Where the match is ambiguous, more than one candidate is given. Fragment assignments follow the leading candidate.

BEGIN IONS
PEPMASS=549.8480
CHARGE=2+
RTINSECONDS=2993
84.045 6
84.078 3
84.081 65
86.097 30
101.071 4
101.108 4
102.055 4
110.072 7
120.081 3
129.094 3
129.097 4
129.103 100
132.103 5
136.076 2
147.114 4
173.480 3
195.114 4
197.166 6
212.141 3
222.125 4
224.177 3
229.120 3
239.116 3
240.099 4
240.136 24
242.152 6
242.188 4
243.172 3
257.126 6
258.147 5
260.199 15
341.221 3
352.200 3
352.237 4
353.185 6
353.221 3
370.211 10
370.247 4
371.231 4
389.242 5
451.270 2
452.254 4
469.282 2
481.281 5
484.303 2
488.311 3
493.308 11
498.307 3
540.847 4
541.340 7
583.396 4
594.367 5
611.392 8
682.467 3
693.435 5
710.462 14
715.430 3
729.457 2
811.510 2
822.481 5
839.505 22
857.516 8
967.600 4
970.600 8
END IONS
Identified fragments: 84.081 imm K-NH3; 86.097 imm L/I; 839.505 b7; 260.199 y2; 710.462 b6; 370.211 LQQ internal; 857.516 y7; 970.600 y8; 611.392 b5; 541.340 parent-NH3++; 84.045 imm E-H2O; 132.103 y1; 822.481 b7-NH3; 481.281 b4-NH3; 693.435 b6-NH3; 389.242 y3; 594.367 b5-NH3; 101.108 a1; 101.071 imm Q; 371.231 y3-H2O; 583.396 a5; 352.237 b3-H2O; 102.055 imm E; 370.247 b3; 967.600 b8; 540.847 parent-H2O++; 242.188 b2; 243.172 y2-NH3; 488.311 y4; 498.307 b4; 224.177 b2-H2O; 353.221 b3-NH3; 341.221 QLV internal; 682.467 a6; 729.457 y6; 469.282 QQLV internal; 811.510 a7; 484.303 b8++
Peptide: KLQQLVEKI
Posterior probability: 99%
Runners-up: -
Share of listed intensity explained: 56% | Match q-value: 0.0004 | Stretches of unproven order: none

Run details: In terms of species, the sample is from Homo sapiens. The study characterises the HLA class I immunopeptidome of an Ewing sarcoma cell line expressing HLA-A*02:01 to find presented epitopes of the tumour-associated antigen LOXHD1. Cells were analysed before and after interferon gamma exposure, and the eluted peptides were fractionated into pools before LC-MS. Conditions of this sample: run type: fraction series; strain: SK-N-MC expressing HLA-A*02:01; material: cells; health: Ewing sarcoma; treatment: interferon gamma; dose: 100 IU/mL; time: 24 h; extract: HLA class I peptides (bb7.2 immunoprecipitation); fraction: 10. Peptides analyzed as is, no protease digest. Instrument used: Orbitrap Fusion. Fragmentation used: HCD.